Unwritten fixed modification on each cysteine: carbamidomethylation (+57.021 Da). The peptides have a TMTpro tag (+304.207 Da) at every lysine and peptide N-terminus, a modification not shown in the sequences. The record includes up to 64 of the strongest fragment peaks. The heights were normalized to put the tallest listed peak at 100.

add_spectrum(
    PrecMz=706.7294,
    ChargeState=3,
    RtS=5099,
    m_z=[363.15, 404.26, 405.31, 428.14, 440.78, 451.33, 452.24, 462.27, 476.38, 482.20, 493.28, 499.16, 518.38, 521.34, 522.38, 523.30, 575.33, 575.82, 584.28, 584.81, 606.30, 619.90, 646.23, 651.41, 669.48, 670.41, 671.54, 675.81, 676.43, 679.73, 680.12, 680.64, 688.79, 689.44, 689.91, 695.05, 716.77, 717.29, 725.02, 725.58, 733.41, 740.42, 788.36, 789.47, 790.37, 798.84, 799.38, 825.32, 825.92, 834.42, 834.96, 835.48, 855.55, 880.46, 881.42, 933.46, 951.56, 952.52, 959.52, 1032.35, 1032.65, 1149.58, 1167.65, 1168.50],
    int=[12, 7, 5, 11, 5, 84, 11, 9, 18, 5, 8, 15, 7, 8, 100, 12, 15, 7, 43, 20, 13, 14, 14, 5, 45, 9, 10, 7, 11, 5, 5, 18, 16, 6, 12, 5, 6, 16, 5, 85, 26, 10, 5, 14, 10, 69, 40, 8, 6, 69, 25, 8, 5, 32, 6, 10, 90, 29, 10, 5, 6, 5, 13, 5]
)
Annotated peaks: y1 (451.33), y2 (522.38), y3 (669.48), y4 (740.42), y5 (855.55), y8 (1167.65), y8++ (584.28), y9++ (619.90), b4 (733.41), b5 (880.46), b6 (951.56), b8 (1149.58), b11++ (725.58), b12++ (798.84), b13++ (834.42), y3-H2O (651.41), b6-H2O (933.46), a3 (606.30), b8++ or y8-H2O++ (575.33), y1 M+1 (452.24), y2 M+1 (523.30), y3 M+1 (670.41), b5 M+1 (881.42), y8 M+1 (1168.50)
Proposed sequence: DITVFAPTNDAFAK (0.99)
Molecular formula: C85[13C]14H154N18[15N]4O28; Bonds covered: 9 of 13; From protein: Putative lipoprotein (KY5_4392c, A0A291QC87); Position in protein: 124-137; Observed mass: 2117.166 Da; Order not fixed by the main ion series: D1-V4, P7-T8

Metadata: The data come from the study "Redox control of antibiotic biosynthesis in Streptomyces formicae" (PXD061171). Species: Streptomyces formicae. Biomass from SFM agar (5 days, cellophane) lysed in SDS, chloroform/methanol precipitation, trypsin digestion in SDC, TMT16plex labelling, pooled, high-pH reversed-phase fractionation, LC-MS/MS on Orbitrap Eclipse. Digestion was done with trypsin. The peptide ions were fragmented by CID; the mass spectrometer was Orbitrap Eclipse. MS2 resolution: low (0.5 m/z tolerance).